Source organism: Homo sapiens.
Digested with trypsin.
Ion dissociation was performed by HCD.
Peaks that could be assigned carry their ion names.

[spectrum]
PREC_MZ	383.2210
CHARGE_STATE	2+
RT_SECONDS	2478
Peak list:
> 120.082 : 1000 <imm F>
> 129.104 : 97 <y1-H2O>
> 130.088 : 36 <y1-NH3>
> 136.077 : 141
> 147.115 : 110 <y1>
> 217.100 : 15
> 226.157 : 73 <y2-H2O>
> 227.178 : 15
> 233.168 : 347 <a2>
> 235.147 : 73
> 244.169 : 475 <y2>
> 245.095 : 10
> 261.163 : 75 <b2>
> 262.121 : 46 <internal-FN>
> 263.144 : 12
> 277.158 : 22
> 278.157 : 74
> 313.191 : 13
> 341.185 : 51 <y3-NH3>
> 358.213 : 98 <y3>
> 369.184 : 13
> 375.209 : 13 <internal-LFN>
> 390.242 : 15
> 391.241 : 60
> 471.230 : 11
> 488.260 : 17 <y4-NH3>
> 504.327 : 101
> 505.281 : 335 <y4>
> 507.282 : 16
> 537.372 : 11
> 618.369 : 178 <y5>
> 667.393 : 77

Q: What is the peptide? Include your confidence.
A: FLFNPK 90%; FIFNPK 10%
I/L variants: identical fragment masses.

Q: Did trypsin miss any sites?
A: None.

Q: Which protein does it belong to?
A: WD repeat domain phosphoinositide-interacting protein 3 (WDR45B, Q5MNZ6), residues 320 to 325; the same sequence is also encoded elsewhere (other genes: 1).

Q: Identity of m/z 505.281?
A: The peak at m/z 505.281 is assigned to y4, which represents the last 4 residues (FNPK), charge 1+.

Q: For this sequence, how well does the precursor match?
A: Since the calculated m/z is 383.2183, the error works out to +7.0 ppm.